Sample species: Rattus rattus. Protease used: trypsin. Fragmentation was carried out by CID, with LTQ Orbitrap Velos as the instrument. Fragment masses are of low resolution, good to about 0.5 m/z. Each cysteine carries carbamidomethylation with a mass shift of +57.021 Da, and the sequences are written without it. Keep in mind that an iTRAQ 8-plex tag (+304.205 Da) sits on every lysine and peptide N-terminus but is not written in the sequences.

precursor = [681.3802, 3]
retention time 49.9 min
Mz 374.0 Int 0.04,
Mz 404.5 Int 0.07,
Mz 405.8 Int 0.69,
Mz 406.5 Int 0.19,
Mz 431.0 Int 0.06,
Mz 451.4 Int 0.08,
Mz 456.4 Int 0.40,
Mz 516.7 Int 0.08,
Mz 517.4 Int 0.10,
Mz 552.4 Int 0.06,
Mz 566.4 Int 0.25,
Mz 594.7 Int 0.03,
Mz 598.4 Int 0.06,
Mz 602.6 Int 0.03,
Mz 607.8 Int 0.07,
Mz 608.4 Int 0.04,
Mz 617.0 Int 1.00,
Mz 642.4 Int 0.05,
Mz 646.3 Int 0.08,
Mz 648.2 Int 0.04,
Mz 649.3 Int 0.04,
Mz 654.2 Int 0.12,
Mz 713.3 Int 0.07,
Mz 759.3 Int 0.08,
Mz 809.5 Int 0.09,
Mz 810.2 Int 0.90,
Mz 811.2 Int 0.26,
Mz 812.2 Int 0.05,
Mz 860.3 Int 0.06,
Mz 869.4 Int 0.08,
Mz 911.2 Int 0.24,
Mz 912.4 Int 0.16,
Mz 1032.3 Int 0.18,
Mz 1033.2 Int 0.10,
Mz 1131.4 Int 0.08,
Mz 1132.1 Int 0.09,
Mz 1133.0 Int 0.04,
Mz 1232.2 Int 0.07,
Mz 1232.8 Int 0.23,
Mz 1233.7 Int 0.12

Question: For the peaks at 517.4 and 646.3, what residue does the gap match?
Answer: The distance between the peaks is 128.9, which fits the residue mass of glutamate (E), 129.0.

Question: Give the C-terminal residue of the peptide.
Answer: Lysine, K.

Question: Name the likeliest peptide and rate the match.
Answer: VIELTGDVTPDM[Oxidation]K
Match confidence: very strong, 99%

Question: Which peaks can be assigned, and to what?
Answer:
y4(2+) 405.8
y1 451.4
y5(2+) 456.4
b7(2+) 516.7
b2 517.4
b8(2+) 566.4
y2 598.4
b9-H2O(2+) 607.8
b9(2+) 617.0
y9(2+) 642.4
b3 646.3
y3 713.3
b4 759.3
y4 810.2
y4 iso1 811.2
b5 860.3
y5 911.2
y5 iso1 912.4
b7 1032.3
b7 iso1 1033.2
b8 1131.4
b9 1232.8
b9 iso1 1233.7

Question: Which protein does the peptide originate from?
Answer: Activating signal cointegrator 1 complex subunit 3 (Ascc3, F1LPQ2, Rattus norvegicus), residues 1405 to 1417.

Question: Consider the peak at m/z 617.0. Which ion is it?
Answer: m/z 617.0 is assigned as b9(2+), that is, the first 9 residues (VIELTGDVT), charge 2+.

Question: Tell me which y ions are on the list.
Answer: y1, y2, y3, y4, y5 and y9.

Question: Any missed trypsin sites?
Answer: Zero.